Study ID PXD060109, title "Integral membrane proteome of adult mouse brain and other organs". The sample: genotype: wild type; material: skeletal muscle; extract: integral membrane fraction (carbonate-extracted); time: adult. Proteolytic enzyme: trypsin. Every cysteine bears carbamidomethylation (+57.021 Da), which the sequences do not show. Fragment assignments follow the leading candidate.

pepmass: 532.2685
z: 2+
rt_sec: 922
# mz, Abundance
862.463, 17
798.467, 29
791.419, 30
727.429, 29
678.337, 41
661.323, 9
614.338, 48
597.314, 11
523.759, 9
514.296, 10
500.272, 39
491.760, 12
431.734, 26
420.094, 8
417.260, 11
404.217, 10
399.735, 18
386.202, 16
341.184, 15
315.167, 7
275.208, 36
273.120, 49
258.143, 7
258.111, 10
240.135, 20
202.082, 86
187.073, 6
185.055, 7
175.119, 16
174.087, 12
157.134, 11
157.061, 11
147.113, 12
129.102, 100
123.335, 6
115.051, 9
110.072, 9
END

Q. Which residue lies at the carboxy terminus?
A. R, that is, arginine.

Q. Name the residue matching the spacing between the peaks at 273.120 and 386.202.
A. Gap 113.082: leucine or isoleucine (L/I), residue mass 113.084.

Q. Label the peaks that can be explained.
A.
174.087 a2
175.119 y1
185.055 b2-NH3
202.082 b2
273.120 b3
386.202 b4
399.735 y7-CH4SO^2
417.260 y3
431.734 y7^2
500.272 precursor-CH4SO^2
523.759 precursor-NH3^2
614.338 y5-CH4SO
678.337 y5
791.419 y6
862.463 y7

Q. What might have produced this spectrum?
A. SNALNM[+15.9949]NKR - confident